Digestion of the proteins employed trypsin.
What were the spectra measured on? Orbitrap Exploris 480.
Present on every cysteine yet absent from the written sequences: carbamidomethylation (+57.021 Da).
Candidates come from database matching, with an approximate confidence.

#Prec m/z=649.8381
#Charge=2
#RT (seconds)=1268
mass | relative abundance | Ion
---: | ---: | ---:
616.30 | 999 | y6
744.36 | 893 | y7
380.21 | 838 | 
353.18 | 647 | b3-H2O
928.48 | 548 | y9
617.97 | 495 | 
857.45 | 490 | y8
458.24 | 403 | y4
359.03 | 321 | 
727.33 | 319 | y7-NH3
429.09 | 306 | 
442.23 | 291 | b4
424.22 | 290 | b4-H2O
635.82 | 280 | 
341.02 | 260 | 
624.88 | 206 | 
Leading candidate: ELQALQGTPADR
ID confidence: highly likely
Modifications: none
Molecular formula: C54H91N17O20
Precursor error: -0.8 ppm
Bonds covered: 5 of 11
Precursor neutral mass: 1297.662 Da
Residues whose order the peaks leave open: E1-Q3, G7-T8, P9-R12